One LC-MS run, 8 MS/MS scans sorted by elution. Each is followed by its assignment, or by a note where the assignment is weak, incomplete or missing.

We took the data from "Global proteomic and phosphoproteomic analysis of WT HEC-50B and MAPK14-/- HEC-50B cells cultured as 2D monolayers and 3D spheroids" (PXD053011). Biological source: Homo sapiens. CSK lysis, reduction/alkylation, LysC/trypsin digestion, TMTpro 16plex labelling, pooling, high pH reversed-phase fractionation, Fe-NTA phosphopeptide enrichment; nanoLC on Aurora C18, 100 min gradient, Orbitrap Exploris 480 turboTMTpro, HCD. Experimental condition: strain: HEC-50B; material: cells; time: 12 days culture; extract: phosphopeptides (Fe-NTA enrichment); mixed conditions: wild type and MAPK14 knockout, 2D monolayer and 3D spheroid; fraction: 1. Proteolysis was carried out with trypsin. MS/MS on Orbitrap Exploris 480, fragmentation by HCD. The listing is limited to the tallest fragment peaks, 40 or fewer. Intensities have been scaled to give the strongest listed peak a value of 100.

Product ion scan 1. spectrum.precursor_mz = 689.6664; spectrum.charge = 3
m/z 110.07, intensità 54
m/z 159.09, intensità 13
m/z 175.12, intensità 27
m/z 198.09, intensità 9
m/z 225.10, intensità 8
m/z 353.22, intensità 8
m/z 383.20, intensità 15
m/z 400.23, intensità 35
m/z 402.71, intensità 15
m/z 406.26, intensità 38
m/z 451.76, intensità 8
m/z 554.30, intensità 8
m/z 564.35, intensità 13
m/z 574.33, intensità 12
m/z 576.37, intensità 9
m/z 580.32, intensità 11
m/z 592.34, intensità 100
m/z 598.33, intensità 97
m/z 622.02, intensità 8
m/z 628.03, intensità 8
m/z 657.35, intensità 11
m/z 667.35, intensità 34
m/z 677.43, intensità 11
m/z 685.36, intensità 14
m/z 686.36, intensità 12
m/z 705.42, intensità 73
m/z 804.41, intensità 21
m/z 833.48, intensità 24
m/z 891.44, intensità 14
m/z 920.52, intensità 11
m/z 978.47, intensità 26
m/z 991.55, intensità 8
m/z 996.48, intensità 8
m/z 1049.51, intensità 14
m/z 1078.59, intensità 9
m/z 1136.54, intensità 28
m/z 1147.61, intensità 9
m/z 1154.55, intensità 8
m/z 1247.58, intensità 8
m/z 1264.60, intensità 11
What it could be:
* (+304.21)-TWLQSASSHS(+79.97)PTPQR: 0.90
Intensity explained: 87%; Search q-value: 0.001; Residues whose order the peaks leave open: S8-S10, P11-T12, P13-Q14
Ion assignments:
m/z 110.07, intensità 54 "imm. H"
m/z 159.09, intensità 13 "imm. W"
m/z 175.12, intensità 27 "y1"
m/z 198.09, intensità 9 "?"
m/z 225.10, intensità 8 "internal-SH"
m/z 353.22, intensità 8 "?"
m/z 383.20, intensità 15 "y3-NH3"
m/z 400.23, intensità 35 "y3"
m/z 402.71, intensità 15 "y7-H3PO4^2+"
m/z 406.26, intensità 38 "b1"
m/z 451.76, intensità 8 "?"
m/z 554.30, intensità 8 "?"
m/z 564.35, intensità 13 "a2"
m/z 574.33, intensità 12 "b2-H2O"
m/z 576.37, intensità 9 "?"
m/z 580.32, intensità 11 "y5-H2O"
m/z 592.34, intensità 100 "b2"
m/z 598.33, intensità 97 "y5"
m/z 622.02, intensità 8 "?"
m/z 628.03, intensità 8 "?"
m/z 657.35, intensità 11 "?"
m/z 667.35, intensità 34 "y6-H3PO4"
m/z 677.43, intensità 11 "a3"
m/z 685.36, intensità 14 "?"
m/z 686.36, intensità 12 "b10-H3PO4^2+"
m/z 705.42, intensità 73 "b3"
m/z 804.41, intensità 21 "y7-H3PO4"
m/z 833.48, intensità 24 "b4"
m/z 891.44, intensità 14 "y8-H3PO4"
m/z 920.52, intensità 11 "b5"
m/z 978.47, intensità 26 "y9-H3PO4"
m/z 991.55, intensità 8 "b6"
m/z 996.48, intensità 8 "?"
m/z 1049.51, intensità 14 "y10-H3PO4"
m/z 1078.59, intensità 9 "b7"
m/z 1136.54, intensità 28 "y11-H3PO4"
m/z 1147.61, intensità 9 "b8-H2O"
m/z 1154.55, intensità 8 "?"
m/z 1247.58, intensità 8 "?"
m/z 1264.60, intensità 11 "y12-H3PO4"

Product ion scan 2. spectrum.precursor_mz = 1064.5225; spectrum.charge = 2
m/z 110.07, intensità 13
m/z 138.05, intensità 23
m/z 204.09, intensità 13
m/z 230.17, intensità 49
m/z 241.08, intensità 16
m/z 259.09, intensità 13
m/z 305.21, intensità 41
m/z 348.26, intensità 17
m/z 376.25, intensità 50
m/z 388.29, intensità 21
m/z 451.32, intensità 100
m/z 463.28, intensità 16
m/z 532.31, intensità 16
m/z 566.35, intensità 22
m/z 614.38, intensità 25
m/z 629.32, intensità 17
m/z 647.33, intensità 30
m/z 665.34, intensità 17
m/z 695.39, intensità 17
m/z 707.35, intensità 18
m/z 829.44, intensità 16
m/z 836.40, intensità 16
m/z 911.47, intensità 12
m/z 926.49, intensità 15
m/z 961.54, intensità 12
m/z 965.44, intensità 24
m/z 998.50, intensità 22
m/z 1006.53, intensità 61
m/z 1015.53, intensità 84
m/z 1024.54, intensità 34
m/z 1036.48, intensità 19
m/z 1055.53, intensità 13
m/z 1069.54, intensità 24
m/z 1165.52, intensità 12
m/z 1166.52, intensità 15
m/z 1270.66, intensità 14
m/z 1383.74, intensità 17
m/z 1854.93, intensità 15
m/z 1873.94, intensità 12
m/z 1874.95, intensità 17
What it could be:
* (+304.21)-ASSDLS(+79.97)IASSEEDK(+304.21) selected as M+1: 0.95
Intensity explained: 39%; Residues whose order the peaks leave open: S3-D4, L5-I7, S10-E11
Ion assignments:
m/z 110.07, intensità 13 "?"
m/z 138.05, intensità 23 "?"
m/z 204.09, intensità 13 "?"
m/z 230.17, intensità 49 "?"
m/z 241.08, intensità 16 "?"
m/z 259.09, intensità 13 "?"
m/z 305.21, intensità 41 "tag ion"
m/z 348.26, intensità 17 "a1"
m/z 376.25, intensità 50 "b1"
m/z 388.29, intensità 21 "?"
m/z 451.32, intensità 100 "y1"
m/z 463.28, intensità 16 "b2"
m/z 532.31, intensità 16 "b3-H2O"
m/z 566.35, intensità 22 "y2"
m/z 614.38, intensità 25 "?"
m/z 629.32, intensità 17 "?"
m/z 647.33, intensità 30 "b4-H2O"
m/z 665.34, intensità 17 "b4"
m/z 695.39, intensità 17 "y3"
m/z 707.35, intensità 18 "?"
m/z 829.44, intensità 16 "?"
m/z 836.40, intensità 16 "?"
m/z 911.47, intensità 12 "y5"
m/z 926.49, intensità 15 "?"
m/z 961.54, intensità 12 "?"
m/z 965.44, intensità 24 "?"
m/z 998.50, intensità 22 "y6"
m/z 1006.53, intensità 61 "?"
m/z 1015.53, intensità 84 "?"
m/z 1024.54, intensità 34 "?"
m/z 1036.48, intensità 19 "?"
m/z 1055.53, intensità 13 "?"
m/z 1069.54, intensità 24 "y7"
m/z 1165.52, intensità 12 "?"
m/z 1166.52, intensità 15 "?"
m/z 1270.66, intensità 14 "?"
m/z 1383.74, intensità 17 "?"
m/z 1854.93, intensità 15 "?"
m/z 1873.94, intensità 12 "?"
m/z 1874.95, intensità 17 "?"

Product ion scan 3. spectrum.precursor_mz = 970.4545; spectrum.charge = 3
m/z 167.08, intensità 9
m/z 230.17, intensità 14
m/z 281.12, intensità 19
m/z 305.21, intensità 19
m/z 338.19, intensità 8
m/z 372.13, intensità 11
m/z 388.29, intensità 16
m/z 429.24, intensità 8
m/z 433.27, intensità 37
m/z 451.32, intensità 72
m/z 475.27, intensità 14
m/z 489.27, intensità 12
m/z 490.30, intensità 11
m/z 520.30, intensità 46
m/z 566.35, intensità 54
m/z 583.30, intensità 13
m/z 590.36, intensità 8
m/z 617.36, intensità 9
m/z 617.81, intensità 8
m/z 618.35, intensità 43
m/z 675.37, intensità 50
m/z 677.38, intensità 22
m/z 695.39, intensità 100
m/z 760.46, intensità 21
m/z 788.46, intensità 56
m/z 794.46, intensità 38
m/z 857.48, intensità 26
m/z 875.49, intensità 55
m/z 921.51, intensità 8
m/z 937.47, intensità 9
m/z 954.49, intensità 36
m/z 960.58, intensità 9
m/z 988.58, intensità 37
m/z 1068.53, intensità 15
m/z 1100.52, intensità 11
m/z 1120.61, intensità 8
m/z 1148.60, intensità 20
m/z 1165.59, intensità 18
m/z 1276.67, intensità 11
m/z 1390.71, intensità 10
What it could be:
* (+304.21)-QGQGLSLC(+57.02)QNGES(+79.97)PNC(+57.02)VEDK(+304.21) selected as M+1: 0.95
Intensity explained: 82%; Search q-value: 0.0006; Residues whose order the peaks leave open: G11-S13
Ion assignments:
m/z 167.08, intensità 9 "?"
m/z 230.17, intensità 14 "?"
m/z 281.12, intensità 19 "?"
m/z 305.21, intensità 19 "tag ion"
m/z 338.19, intensità 8 "?"
m/z 372.13, intensità 11 "internal-PNC(+57.02)"
m/z 388.29, intensità 16 "?"
m/z 429.24, intensità 8 "?"
m/z 433.27, intensità 37 "b1"
m/z 451.32, intensità 72 "y1"
m/z 475.27, intensità 14 "?"
m/z 489.27, intensità 12 "?"
m/z 490.30, intensità 11 "b2"
m/z 520.30, intensità 46 "?"
m/z 566.35, intensità 54 "y2"
m/z 583.30, intensità 13 "y7^2+"
m/z 590.36, intensità 8 "a3"
m/z 617.36, intensità 9 "?"
m/z 617.81, intensità 8 "y8-H3PO4^2+"
m/z 618.35, intensità 43 "b3"
m/z 675.37, intensità 50 "b4"
m/z 677.38, intensità 22 "y3-H2O"
m/z 695.39, intensità 100 "y3"
m/z 760.46, intensità 21 "a5"
m/z 788.46, intensità 56 "b5"
m/z 794.46, intensità 38 "y4"
m/z 857.48, intensità 26 "b6-H2O"
m/z 875.49, intensità 55 "b6"
m/z 921.51, intensità 8 "?"
m/z 937.47, intensità 9 "?"
m/z 954.49, intensità 36 "y5"
m/z 960.58, intensità 9 "a7"
m/z 988.58, intensità 37 "b7"
m/z 1068.53, intensità 15 "y6"
m/z 1100.52, intensità 11 "?"
m/z 1120.61, intensità 8 "a8"
m/z 1148.60, intensità 20 "b8"
m/z 1165.59, intensità 18 "y7"
m/z 1276.67, intensità 11 "b9"
m/z 1390.71, intensità 10 "b10"

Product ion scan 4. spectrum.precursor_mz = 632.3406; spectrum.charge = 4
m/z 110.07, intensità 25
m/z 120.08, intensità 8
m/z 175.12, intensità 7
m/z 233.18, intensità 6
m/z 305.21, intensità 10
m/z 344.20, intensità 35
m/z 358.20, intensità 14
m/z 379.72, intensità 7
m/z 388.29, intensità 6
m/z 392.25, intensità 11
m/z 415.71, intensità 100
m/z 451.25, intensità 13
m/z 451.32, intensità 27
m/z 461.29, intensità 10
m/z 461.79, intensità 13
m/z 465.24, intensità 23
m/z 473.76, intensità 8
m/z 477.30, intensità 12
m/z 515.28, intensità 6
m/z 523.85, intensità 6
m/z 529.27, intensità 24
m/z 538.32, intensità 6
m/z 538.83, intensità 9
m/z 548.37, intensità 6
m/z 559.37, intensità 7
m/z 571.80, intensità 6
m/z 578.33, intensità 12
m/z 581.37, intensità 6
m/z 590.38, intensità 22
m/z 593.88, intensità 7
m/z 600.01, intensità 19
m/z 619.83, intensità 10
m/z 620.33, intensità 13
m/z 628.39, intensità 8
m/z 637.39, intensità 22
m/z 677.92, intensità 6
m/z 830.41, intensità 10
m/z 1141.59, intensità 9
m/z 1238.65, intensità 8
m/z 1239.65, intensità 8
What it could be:
* (+304.21)-SWHDM(+15.99)Q(+0.98)TTTAYK(+304.21)K(+304.21): 0.70
* (+304.21)-SWHDM(+15.99)QTTTAYK(+304.21)K(+304.21) selected as M+1: 0.20
Ion assignments, assuming the first:
m/z 110.07, intensità 25 "imm. H"
m/z 120.08, intensità 8 "?"
m/z 175.12, intensità 7 "?"
m/z 233.18, intensità 6 "?"
m/z 305.21, intensità 10 "tag ion"
m/z 344.20, intensità 35 "?"
m/z 358.20, intensità 14 "b3^2+"
m/z 379.72, intensità 7 "?"
m/z 388.29, intensità 6 "?"
m/z 392.25, intensità 11 "b1"
m/z 415.71, intensità 100 "b4^2+"
m/z 451.25, intensità 13 "?"
m/z 451.32, intensità 27 "y1"
m/z 461.29, intensità 10 "?"
m/z 461.79, intensità 13 "?"
m/z 465.24, intensità 23 "?"
m/z 473.76, intensità 8 "?"
m/z 477.30, intensità 12 "?"
m/z 515.28, intensità 6 "?"
m/z 523.85, intensità 6 "y3^2+"
m/z 529.27, intensità 24 "?"
m/z 538.32, intensità 6 "?"
m/z 538.83, intensità 9 "?"
m/z 548.37, intensità 6 "?"
m/z 559.37, intensità 7 "y4^2+"
m/z 571.80, intensità 6 "?"
m/z 578.33, intensità 12 "b2"
m/z 581.37, intensità 6 "?"
m/z 590.38, intensità 22 "?"
m/z 593.88, intensità 7 "?"
m/z 600.01, intensità 19 "?"
m/z 619.83, intensità 10 "?"
m/z 620.33, intensità 13 "?"
m/z 628.39, intensità 8 "?"
m/z 637.39, intensità 22 "?"
m/z 677.92, intensità 6 "?"
m/z 830.41, intensità 10 "b4"
m/z 1141.59, intensità 9 "?"
m/z 1238.65, intensità 8 "?"
m/z 1239.65, intensità 8 "?"

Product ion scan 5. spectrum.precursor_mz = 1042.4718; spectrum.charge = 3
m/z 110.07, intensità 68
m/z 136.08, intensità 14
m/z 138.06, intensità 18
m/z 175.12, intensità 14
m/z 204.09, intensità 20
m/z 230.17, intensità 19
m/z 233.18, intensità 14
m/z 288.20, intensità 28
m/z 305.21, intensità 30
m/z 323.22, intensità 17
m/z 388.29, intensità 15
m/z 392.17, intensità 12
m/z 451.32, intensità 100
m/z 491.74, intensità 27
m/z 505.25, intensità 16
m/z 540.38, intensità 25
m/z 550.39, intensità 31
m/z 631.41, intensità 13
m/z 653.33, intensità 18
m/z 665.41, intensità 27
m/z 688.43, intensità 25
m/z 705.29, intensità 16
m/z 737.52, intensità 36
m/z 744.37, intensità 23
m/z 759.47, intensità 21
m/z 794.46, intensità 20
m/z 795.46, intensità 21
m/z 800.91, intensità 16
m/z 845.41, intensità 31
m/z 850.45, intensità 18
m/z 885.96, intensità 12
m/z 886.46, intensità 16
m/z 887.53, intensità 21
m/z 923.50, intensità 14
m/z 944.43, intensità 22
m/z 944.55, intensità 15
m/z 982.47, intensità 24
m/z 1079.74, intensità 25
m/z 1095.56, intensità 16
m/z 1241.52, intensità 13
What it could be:
* (+304.21)-VGGLGAQGPS(+79.97)GSSEWEDEQSEYSDIR selected as M+1: 0.30
* (+304.21)-VGGLGAQGPSGSS(+79.97)EWEDEQSEYSDIR selected as M+1: 0.30
* (+304.21)-VGGLGAQGPSGS(+79.97)SEWEDEQSEYSDIR selected as M+1: 0.25
Ion assignments, assuming the first:
m/z 110.07, intensità 68 "?"
m/z 136.08, intensità 14 "imm. Y"
m/z 138.06, intensità 18 "?"
m/z 175.12, intensità 14 "y1"
m/z 204.09, intensità 20 "?"
m/z 230.17, intensità 19 "?"
m/z 233.18, intensità 14 "?"
m/z 288.20, intensità 28 "y2"
m/z 305.21, intensità 30 "tag ion"
m/z 323.22, intensità 17 "?"
m/z 388.29, intensità 15 "?"
m/z 392.17, intensità 12 "?"
m/z 451.32, intensità 100 "?"
m/z 491.74, intensità 27 "?"
m/z 505.25, intensità 16 "?"
m/z 540.38, intensità 25 "?"
m/z 550.39, intensità 31 "?"
m/z 631.41, intensità 13 "b4"
m/z 653.33, intensità 18 "y5"
m/z 665.41, intensità 27 "?"
m/z 688.43, intensità 25 "b5"
m/z 705.29, intensità 16 "?"
m/z 737.52, intensità 36 "?"
m/z 744.37, intensità 23 "?"
m/z 759.47, intensità 21 "b6"
m/z 794.46, intensità 20 "?"
m/z 795.46, intensità 21 "?"
m/z 800.91, intensità 16 "?"
m/z 845.41, intensità 31 "?"
m/z 850.45, intensità 18 "?"
m/z 885.96, intensità 12 "?"
m/z 886.46, intensità 16 "?"
m/z 887.53, intensità 21 "b7"
m/z 923.50, intensità 14 "?"
m/z 944.43, intensità 22 "?"
m/z 944.55, intensità 15 "b8"
m/z 982.47, intensità 24 "?"
m/z 1079.74, intensità 25 "?"
m/z 1095.56, intensità 16 "?"
m/z 1241.52, intensità 13 "y10"

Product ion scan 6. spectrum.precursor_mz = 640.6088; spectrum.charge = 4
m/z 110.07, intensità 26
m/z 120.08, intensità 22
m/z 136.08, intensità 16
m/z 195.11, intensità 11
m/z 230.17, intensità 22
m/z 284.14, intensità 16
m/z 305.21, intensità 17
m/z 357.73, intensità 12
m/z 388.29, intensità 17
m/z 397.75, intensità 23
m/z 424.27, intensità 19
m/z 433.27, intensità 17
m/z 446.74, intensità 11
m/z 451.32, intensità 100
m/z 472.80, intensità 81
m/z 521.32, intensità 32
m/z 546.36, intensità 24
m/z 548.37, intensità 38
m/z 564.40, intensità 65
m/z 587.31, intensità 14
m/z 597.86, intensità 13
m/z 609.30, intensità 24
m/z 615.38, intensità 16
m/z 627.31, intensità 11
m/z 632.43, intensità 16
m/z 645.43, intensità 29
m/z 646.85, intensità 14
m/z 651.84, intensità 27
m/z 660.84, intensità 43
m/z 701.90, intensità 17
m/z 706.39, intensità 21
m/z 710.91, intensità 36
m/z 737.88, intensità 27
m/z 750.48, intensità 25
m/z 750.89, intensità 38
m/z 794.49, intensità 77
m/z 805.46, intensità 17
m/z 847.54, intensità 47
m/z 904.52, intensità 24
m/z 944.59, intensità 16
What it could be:
* (+304.21)-LHRT(+79.97)PPSFPTPPPWLK(+304.21): 0.99
Intensity explained: 68%; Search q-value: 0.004; Residues whose order the peaks leave open: L1-T4, P5-S7, P9-T10
Ion assignments:
m/z 110.07, intensità 26 "imm. H"
m/z 120.08, intensità 22 "imm. F"
m/z 136.08, intensità 16 "?"
m/z 195.11, intensità 11 "internal-PP"
m/z 230.17, intensità 22 "?"
m/z 284.14, intensità 16 "internal-PW"
m/z 305.21, intensità 17 "tag ion"
m/z 357.73, intensità 12 "?"
m/z 388.29, intensità 17 "?"
m/z 397.75, intensità 23 "b4-H3PO4^2+"
m/z 424.27, intensità 19 "y4^2+"
m/z 433.27, intensità 17 "?"
m/z 446.74, intensità 11 "b4^2+"
m/z 451.32, intensità 100 "y1"
m/z 472.80, intensità 81 "y5^2+"
m/z 521.32, intensità 32 "y6^2+"
m/z 546.36, intensità 24 "?"
m/z 548.37, intensità 38 "?"
m/z 564.40, intensità 65 "y2"
m/z 587.31, intensità 14 "b7^2+"
m/z 597.86, intensità 13 "?"
m/z 609.30, intensità 24 "?"
m/z 615.38, intensità 16 "?"
m/z 627.31, intensità 11 "internal-PPSFPT"
m/z 632.43, intensità 16 "?"
m/z 645.43, intensità 29 "?"
m/z 646.85, intensità 14 "?"
m/z 651.84, intensità 27 "b8-H2O^2+"
m/z 660.84, intensità 43 "b8^2+"
m/z 701.90, intensità 17 "?"
m/z 706.39, intensità 21 "?"
m/z 710.91, intensità 36 "b10-H3PO4^2+"
m/z 737.88, intensità 27 "?"
m/z 750.48, intensità 25 "y3"
m/z 750.89, intensità 38 "b10-H2O^2+"
m/z 794.49, intensità 77 "b4-H3PO4"
m/z 805.46, intensità 17 "?"
m/z 847.54, intensità 47 "y4"
m/z 904.52, intensità 24 "?"
m/z 944.59, intensità 16 "y5"

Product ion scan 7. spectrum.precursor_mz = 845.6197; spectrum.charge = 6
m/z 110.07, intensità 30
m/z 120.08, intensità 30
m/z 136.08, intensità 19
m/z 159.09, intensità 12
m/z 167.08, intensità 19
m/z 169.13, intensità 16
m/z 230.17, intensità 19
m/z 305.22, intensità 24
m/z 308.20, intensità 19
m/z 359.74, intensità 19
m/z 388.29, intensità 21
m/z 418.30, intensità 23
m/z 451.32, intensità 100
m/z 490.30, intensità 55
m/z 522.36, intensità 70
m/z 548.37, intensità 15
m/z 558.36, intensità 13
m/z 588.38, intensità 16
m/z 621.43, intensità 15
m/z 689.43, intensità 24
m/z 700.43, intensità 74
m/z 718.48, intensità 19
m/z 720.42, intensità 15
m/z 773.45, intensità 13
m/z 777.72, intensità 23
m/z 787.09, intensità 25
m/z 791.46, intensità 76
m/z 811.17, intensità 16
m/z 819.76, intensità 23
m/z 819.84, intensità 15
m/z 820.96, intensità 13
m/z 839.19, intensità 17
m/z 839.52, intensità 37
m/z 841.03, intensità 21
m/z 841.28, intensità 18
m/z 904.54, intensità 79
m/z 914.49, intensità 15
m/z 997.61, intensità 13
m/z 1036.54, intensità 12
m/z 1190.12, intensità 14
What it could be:
* (+304.21)-NAPLPSLQNGPNTPNK(+304.21)PSSPPPPQQFVVQHSLFGS(+79.97)PVAK(+304.21) selected as M+2: 0.30
* (+304.21)-NAPLPSLQN(+0.98)GPNT(+79.97)PNK(+304.21)PSSPPPPQQFVVQHSLFGSPVAK(+304.21) selected as M+1: 0.15
Ion assignments, assuming the first:
m/z 110.07, intensità 30 "imm. H"
m/z 120.08, intensità 30 "imm. F"
m/z 136.08, intensità 19 "?"
m/z 159.09, intensità 12 "?"
m/z 167.08, intensità 19 "?"
m/z 169.13, intensità 16 "?"
m/z 230.17, intensità 19 "?"
m/z 305.22, intensità 24 "tag ion"
m/z 308.20, intensità 19 "internal-PLP"
m/z 359.74, intensità 19 "y4^2+"
m/z 388.29, intensità 21 "?"
m/z 418.30, intensità 23 "?"
m/z 451.32, intensità 100 "y1"
m/z 490.30, intensità 55 "b2"
m/z 522.36, intensità 70 "y2"
m/z 548.37, intensità 15 "?"
m/z 558.36, intensità 13 "?"
m/z 588.38, intensità 16 "?"
m/z 621.43, intensità 15 "y3"
m/z 689.43, intensità 24 "?"
m/z 700.43, intensità 74 "b4"
m/z 718.48, intensità 19 "y4"
m/z 720.42, intensità 15 "?"
m/z 773.45, intensità 13 "?"
m/z 777.72, intensità 23 "?"
m/z 787.09, intensità 25 "?"
m/z 791.46, intensità 76 "?"
m/z 811.17, intensità 16 "?"
m/z 819.76, intensità 23 "?"
m/z 819.84, intensità 15 "?"
m/z 820.96, intensità 13 "?"
m/z 839.19, intensità 17 "?"
m/z 839.52, intensità 37 "?"
m/z 841.03, intensità 21 "?"
m/z 841.28, intensità 18 "?"
m/z 904.54, intensità 79 "?"
m/z 914.49, intensità 15 "?"
m/z 997.61, intensità 13 "b7"
m/z 1036.54, intensità 12 "?"
m/z 1190.12, intensità 14 "?"

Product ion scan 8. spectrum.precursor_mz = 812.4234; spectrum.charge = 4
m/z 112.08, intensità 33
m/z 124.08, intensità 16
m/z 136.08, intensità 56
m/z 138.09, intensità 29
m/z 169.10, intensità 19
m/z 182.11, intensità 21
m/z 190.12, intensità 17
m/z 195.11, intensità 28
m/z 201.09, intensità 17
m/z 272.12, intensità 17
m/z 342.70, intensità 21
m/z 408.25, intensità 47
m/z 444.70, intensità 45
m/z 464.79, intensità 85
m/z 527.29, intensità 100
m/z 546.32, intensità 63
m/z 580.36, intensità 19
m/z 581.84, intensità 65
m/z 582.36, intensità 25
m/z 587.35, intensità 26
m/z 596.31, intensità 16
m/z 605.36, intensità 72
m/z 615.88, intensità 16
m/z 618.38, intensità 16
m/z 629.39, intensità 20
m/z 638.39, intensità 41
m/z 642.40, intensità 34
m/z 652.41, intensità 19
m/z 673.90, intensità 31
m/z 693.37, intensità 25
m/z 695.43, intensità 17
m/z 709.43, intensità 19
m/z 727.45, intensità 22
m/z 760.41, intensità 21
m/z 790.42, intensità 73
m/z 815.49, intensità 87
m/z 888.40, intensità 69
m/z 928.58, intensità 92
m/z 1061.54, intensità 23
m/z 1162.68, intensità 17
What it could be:
* (+304.21)-QATPLLYALAAEAEAAAQAAEPPS(+79.97)PPASR: 0.90
Intensity explained: 52%; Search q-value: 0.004; Residues whose order the peaks leave open: Q1-T3, P4-L5, Y7-A8, L9-E21, P22-S24, P25-R29
Ion assignments:
m/z 112.08, intensità 33 "?"
m/z 124.08, intensità 16 "?"
m/z 136.08, intensità 56 "imm. Y"
m/z 138.09, intensità 29 "?"
m/z 169.10, intensità 19 "?"
m/z 182.11, intensità 21 "?"
m/z 190.12, intensità 17 "?"
m/z 195.11, intensità 28 "internal-PP"
m/z 201.09, intensità 17 "internal-AE"
m/z 272.12, intensità 17 "internal-AAE"
m/z 342.70, intensità 21 "?"
m/z 408.25, intensità 47 "?"
m/z 444.70, intensità 45 "y8^2+"
m/z 464.79, intensità 85 "?"
m/z 527.29, intensità 100 "y5"
m/z 546.32, intensità 63 "?"
m/z 580.36, intensità 19 "?"
m/z 581.84, intensità 65 "?"
m/z 582.36, intensità 25 "?"
m/z 587.35, intensità 26 "b3-H2O"
m/z 596.31, intensità 16 "y6-H3PO4"
m/z 605.36, intensità 72 "b3"
m/z 615.88, intensità 16 "?"
m/z 618.38, intensità 16 "?"
m/z 629.39, intensità 20 "?"
m/z 638.39, intensità 41 "?"
m/z 642.40, intensità 34 "?"
m/z 652.41, intensità 19 "?"
m/z 673.90, intensità 31 "?"
m/z 693.37, intensità 25 "y7-H3PO4"
m/z 695.43, intensità 17 "?"
m/z 709.43, intensità 19 "?"
m/z 727.45, intensità 22 "?"
m/z 760.41, intensità 21 "?"
m/z 790.42, intensità 73 "y8-H3PO4"
m/z 815.49, intensità 87 "b5"
m/z 888.40, intensità 69 "y8"
m/z 928.58, intensità 92 "b6"
m/z 1061.54, intensità 23 "y11-H3PO4"
m/z 1162.68, intensità 17 "b8"